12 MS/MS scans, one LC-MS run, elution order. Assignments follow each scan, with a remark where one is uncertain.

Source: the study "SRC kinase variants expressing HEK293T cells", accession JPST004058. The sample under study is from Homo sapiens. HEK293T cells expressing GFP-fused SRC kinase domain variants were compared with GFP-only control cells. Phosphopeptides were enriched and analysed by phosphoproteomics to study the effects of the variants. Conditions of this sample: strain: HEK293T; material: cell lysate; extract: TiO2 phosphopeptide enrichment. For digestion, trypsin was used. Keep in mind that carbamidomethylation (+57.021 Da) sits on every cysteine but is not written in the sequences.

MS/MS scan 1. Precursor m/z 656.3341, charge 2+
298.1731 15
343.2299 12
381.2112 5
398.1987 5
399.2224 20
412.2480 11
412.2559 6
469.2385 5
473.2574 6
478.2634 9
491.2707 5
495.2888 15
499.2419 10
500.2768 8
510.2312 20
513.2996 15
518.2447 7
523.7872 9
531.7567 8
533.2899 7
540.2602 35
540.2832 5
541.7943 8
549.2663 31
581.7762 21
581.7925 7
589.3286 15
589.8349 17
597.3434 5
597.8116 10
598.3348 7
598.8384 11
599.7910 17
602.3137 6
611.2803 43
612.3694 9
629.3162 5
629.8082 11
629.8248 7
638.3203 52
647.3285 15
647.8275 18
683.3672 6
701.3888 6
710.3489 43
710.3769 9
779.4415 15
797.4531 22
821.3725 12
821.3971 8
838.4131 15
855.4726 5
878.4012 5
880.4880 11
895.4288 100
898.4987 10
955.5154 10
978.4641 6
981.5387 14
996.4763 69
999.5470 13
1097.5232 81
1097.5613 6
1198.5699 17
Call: LTTTGQVTS[Phospho]PVK
How sure: very strong
From protein: DNA ligase 3 (LIG3, P49916) | Protein positions: 202-213
Peak assignments:
y8+ 895.43
y10+ 1097.52
y9+ 996.48
y5+ 611.28
y6+ 710.35
y10-H2O++ 540.26
y10++ 549.27
y8-H3PO4+ 797.45
y4+ 510.23
b4-H2O+ 399.22
parent-H2O++ iso1 647.83
y11+ 1198.57
y11++ 599.79
y5-H3PO4+ 513.30
y7+ 838.41
parent-H2O++ 647.33
b3-H2O+ 298.17
y10-H3PO4+ 999.55
y7-NH3+ 821.37
y3+ 343.23
y9-H3PO4+ 898.50
y6-H3PO4+ 612.37
y10-H3PO4++ 500.28
b7+ 701.39
y4-H3PO4+ 412.26
y9-H2O+ 978.46
b7-H2O+ 683.37
b6+ 602.31
y8-NH3+ 878.40

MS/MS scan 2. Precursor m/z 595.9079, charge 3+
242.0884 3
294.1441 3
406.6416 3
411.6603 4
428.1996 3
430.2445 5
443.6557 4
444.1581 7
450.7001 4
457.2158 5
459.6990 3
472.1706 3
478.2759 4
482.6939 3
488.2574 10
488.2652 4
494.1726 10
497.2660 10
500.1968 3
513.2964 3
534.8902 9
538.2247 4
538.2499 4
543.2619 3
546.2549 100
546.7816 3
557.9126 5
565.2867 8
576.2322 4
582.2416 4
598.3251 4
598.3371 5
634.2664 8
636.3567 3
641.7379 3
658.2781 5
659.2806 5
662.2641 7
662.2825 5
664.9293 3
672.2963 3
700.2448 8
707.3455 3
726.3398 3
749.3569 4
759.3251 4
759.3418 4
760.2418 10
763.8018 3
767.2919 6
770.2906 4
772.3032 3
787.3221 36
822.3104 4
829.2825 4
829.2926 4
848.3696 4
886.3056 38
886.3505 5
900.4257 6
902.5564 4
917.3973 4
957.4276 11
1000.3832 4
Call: DQREEELGEY[Phospho]YM[Oxidation]K
How sure: strong
Other candidates: DQREEELGEYY[Phospho]M[Oxidation]K [very weak]
From protein: Transcription elongation factor SPT5 (SUPT5H, O00267) | Protein positions: 131-143
Peak assignments for the leading candidate:
y6+ 886.31
b6+ 787.32
b8+ 957.43
y4+ 700.24
y3+ 457.22
b5+ 658.28
b6-NH3+ 770.29
b7++ 450.70
a6+ 759.33
y6-CH4SO+ 822.31
y5+ 829.28
y6++ 443.66
y7++ 500.20
y2+ 294.14

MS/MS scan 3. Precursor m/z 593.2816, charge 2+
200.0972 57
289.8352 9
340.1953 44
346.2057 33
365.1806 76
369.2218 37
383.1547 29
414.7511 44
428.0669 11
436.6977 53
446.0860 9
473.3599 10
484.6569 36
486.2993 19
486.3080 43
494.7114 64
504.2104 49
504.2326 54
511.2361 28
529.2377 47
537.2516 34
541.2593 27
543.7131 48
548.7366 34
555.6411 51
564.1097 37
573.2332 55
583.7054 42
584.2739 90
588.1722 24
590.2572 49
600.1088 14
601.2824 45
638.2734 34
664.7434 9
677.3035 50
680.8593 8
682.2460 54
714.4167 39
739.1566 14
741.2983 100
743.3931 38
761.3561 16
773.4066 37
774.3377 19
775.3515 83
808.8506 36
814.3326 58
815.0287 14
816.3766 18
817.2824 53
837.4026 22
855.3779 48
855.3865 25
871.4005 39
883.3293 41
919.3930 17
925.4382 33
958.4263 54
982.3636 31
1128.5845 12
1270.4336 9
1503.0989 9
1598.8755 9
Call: LNSPPSSIY[Phospho]K
How sure: strong
From protein: Fibronectin type III domain-containing protein 3B (FNDC3B, Q53EP0) | Protein positions: 206-215
Peak assignments:
parent-H2O++ 584.27
y4-NH3+ 573.23
y8+ 958.43
y5+ 677.30
y4+ 590.26
y7+ 871.40
y6+ 774.34

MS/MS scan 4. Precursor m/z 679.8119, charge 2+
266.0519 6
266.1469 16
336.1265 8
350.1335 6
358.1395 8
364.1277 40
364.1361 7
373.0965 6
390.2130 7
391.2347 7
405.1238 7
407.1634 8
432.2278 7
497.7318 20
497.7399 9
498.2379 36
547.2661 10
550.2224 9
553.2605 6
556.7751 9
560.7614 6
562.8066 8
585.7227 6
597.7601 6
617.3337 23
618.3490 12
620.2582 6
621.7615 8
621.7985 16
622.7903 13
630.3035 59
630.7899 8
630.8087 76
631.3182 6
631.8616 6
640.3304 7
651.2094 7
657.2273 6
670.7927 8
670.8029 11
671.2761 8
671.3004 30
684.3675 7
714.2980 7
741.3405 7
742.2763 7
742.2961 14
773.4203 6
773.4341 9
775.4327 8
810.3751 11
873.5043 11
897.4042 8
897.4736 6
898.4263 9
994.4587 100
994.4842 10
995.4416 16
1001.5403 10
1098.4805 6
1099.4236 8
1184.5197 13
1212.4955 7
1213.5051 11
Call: NY[Phospho]EVRPEMLK
How sure: very strong
From protein: Nucleolar complex protein 3 homolog (NOC3L, Q8WTT2) | Protein positions: 413-422
Peak assignments:
parent-NH3++ 671.30
y5+ 617.33
b5+ 742.30
y9++ 622.79
a9+ 1184.52
parent-H2O++ 670.80
y8+ 1001.54
y6+ 773.43
b8++ 550.22
b8+ 1099.42
b9+ 1212.50
y3+ 391.23
a5+ 714.30
b9-H2O++ 597.76

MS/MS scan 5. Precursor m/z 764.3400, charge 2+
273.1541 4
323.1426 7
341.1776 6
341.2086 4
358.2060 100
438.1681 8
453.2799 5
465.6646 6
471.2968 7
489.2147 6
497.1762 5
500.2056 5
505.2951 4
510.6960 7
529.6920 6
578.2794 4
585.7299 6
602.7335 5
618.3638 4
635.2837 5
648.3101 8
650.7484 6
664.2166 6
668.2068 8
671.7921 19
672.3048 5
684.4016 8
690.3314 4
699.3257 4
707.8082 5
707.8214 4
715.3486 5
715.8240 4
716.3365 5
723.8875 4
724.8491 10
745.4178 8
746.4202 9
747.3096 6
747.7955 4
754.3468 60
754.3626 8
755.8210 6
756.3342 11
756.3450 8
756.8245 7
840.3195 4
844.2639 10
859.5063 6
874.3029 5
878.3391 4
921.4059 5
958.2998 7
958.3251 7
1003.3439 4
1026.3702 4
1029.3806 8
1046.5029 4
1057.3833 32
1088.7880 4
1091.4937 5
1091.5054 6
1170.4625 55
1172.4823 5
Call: GGAHDY[Phospho]YNVLPNK
How sure: weak
Other candidates: GGAHDYY[Phospho]NVLPNK [weak]
From protein: Xaa-Arg dipeptidase (PM20D2, Q8IYS1) | Protein positions: 309-321
Peak assignments for the leading candidate:
y3+ 358.21
b10+ 1170.46
b9+ 1057.38
y10++ 671.79
b7+ 844.26
y6+ 684.40
a9+ 1029.38
b5+ 438.17
b8+ 958.30
y4+ 471.30
b4+ 323.14
parent-NH3++ 755.82
b10++ 585.73
y3-NH3+ 341.18
y4-H2O+ 453.28
parent-H3PO4++ 715.35

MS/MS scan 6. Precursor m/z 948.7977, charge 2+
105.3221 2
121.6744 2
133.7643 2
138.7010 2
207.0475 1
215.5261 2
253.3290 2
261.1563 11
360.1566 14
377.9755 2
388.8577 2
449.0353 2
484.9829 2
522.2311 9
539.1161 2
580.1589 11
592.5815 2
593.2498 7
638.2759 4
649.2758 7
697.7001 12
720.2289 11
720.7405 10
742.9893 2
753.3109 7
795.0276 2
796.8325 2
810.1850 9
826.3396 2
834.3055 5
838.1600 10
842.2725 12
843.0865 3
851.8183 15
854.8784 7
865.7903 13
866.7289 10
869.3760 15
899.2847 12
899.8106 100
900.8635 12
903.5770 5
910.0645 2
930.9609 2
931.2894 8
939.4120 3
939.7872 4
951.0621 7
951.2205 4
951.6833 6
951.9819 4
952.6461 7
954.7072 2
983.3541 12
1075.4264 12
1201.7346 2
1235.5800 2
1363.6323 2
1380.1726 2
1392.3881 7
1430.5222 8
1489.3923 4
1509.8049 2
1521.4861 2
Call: VEMY[Phospho]S[Phospho]GSDDDDDFNK
How sure: weak
Other candidates: VEMYS[Phospho]GS[Phospho]DDDDDFNK [very weak]; VEMY[Phospho]SGS[Phospho]DDDDDFNK [very weak]
From protein: Eukaryotic translation initiation factor 5B (EIF5B, O60841) | Protein positions: 131-145
Peak assignments for the leading candidate:
parent-H3PO4++ 899.81
b3+ 360.16
y8+ 983.35
y2+ 261.16
y12-H3PO4++ 720.23
b8-H3PO4+ 931.29
y6+ 753.31
parent-H2O++ 939.79
b12+ 1489.39
y5+ 638.28

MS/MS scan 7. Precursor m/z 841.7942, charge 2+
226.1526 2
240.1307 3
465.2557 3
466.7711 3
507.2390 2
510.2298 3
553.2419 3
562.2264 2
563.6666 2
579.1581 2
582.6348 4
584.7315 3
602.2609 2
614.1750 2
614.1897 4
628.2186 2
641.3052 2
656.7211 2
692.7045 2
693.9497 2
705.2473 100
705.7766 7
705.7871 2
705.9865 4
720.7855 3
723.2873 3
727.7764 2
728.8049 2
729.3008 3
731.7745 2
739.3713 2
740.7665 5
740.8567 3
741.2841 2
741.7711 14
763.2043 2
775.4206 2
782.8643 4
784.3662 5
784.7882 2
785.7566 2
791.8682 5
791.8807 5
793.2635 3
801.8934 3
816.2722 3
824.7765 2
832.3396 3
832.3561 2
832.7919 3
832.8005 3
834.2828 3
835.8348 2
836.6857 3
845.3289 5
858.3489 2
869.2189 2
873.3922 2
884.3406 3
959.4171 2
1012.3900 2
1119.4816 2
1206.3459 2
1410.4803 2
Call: DSAPY[Phospho]GEYGSWY[Phospho]K
How sure: weak
Other candidates: DSAPY[Phospho]GEY[Phospho]GSWYK [very weak]
From protein: Kinesin light chain 2 (KLC2, Q9H0B6) | Protein positions: 427-439
Peak assignments for the leading candidate:
y10++ 705.25
y11++ 740.77
b5+ 614.19
parent-H2O++ 832.79
y9++ 656.72
y7+ 1012.39

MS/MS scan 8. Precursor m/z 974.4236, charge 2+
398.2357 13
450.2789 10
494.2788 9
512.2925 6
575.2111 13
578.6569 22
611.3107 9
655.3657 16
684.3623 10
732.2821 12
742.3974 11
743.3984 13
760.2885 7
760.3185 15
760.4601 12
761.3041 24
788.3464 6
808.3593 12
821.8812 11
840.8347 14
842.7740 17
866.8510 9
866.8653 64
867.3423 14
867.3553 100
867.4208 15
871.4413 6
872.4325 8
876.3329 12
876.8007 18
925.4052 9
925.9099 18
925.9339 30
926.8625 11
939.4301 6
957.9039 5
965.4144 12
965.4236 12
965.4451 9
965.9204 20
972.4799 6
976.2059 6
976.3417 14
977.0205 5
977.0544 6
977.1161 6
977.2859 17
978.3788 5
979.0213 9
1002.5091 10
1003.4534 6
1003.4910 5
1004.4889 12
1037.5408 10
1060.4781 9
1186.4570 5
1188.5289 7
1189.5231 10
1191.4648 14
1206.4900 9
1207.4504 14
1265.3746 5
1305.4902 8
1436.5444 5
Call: SKPGAAMVEMADGY[Phospho]AVDR
How sure: strong
From protein: Heterogeneous nuclear ribonucleoprotein L (HNRNPL, P14866) | Protein positions: 417-434
Peak assignments:
parent-NH3++ 965.92
parent-H2O++ 965.41
b8+ 742.40
b6-H2O+ 494.28
y16++ 866.85
y11+ 1305.49
y6+ 760.29
b12+ 1188.53
b9+ 871.44
b6+ 512.29
y12+ 1436.54

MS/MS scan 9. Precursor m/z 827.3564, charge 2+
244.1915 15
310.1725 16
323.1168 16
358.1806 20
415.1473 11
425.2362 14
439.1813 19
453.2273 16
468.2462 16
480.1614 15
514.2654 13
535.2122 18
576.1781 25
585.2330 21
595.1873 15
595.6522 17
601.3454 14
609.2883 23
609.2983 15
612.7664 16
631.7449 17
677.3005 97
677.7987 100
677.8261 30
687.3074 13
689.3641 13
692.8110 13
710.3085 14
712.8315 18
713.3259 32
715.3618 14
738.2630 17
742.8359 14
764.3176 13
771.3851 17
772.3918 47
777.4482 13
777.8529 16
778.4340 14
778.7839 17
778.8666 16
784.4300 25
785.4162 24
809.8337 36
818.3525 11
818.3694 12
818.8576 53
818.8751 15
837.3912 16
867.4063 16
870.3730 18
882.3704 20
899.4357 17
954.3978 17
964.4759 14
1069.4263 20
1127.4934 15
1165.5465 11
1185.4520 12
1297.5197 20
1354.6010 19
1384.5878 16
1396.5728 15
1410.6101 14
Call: QDILDDSGY[Phospho]VSAYK
How sure: moderate
Other candidates: QDILDDS[Phospho]GYVSAYK [very weak]
From protein: Tubulin polymerization-promoting protein family member 3 (TPPP3, Q9BW30) | Protein positions: 152-165
Peak assignments for the leading candidate:
parent-NH3++ 818.86
y9+ 1069.43
y11+ 1297.52
y9++ 535.21
y8+ 954.40
y2+ 310.17
b4-NH3+ 453.23
y4+ 468.25
y12+ 1410.61
parent-H2O++ 818.35

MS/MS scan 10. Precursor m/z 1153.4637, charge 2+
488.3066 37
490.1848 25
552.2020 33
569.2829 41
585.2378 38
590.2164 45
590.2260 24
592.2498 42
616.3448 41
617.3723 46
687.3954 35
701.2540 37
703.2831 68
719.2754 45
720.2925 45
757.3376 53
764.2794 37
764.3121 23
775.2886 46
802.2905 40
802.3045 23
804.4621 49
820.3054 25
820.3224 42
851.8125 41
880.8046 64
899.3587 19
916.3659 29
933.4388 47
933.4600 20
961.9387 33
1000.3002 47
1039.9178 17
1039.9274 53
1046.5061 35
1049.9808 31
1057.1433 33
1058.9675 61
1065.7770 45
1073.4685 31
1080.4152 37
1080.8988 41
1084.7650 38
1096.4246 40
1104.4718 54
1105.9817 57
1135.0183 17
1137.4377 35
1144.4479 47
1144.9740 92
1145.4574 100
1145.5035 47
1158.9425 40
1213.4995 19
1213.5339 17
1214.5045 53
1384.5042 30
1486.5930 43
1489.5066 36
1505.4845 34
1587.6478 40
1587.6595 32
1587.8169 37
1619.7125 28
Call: NNMETETLCS[Phospho]DEDAQELVK
How sure: strong
From protein: Rap guanine nucleotide exchange factor 6 (RAPGEF6, Q8TEU7) | Protein positions: 832-850
Peak assignments:
parent-H3PO4++ 1104.47
parent-H2O++ 1144.45
b6+ 719.28
y12+ 1486.59
b7+ 820.32
y18++ 1096.42
b6-H2O+ 701.25
y4+ 488.31
y6+ 687.40
y9+ 1046.51
y13+ 1587.66
b8-NH3+ 916.37
b5+ 590.23
b7-H2O+ 802.30
y10+ 1213.50

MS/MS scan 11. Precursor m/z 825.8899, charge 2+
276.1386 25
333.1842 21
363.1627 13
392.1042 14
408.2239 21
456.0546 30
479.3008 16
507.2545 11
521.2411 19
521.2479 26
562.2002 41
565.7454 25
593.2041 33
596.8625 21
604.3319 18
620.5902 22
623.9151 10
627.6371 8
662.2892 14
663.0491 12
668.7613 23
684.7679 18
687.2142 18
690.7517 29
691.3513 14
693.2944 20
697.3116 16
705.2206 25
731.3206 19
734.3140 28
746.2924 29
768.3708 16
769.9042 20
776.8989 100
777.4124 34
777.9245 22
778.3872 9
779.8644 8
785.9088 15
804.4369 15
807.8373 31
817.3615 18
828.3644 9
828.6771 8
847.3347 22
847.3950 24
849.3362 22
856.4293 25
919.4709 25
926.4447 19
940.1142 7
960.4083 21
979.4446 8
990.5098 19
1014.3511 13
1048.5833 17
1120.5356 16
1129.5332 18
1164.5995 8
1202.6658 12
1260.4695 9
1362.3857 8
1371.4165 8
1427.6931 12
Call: HS[Phospho]SGIVADLSEQSLK
How sure: weak
Other candidates: HSS[Phospho]GIVADLSEQSLK [weak]
From protein: Protein phosphatase 1 regulatory subunit 7 (PPP1R7, Q15435) | Protein positions: 35-49
Peak assignments for the leading candidate:
parent-H3PO4++ 776.90
b5+ 562.20
y8+ 919.47
b8+ 847.33
b9+ 960.41
y9+ 990.51
parent-NH3++ 817.36
y5+ 604.33
y7+ 804.44
y6+ 691.35
b3+ 392.10
y11+ 1202.67

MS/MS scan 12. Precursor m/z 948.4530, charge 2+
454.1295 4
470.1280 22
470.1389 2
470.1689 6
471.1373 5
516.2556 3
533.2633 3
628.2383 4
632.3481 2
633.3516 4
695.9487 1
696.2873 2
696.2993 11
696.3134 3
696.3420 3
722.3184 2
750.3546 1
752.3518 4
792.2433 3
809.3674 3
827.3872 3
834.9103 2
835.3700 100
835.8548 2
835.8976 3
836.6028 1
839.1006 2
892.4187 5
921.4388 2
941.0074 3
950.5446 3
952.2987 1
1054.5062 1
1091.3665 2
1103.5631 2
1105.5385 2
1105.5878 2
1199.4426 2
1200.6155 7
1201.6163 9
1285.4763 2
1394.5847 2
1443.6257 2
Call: LLPEY[Phospho]PGVLSDVQEEK
How sure: strong
From protein: Dihydrofolate reductase (DHFR, P00374) | Protein positions: 159-174
Peak assignments:
y14++ 835.37
PEY[Phospho] internal 470.13
b5+ 696.30
y11+ iso1 1201.62
y11+ 1200.62
y4+ 533.26
y10+ 1103.56
y12+ 1443.63
y12++ 722.32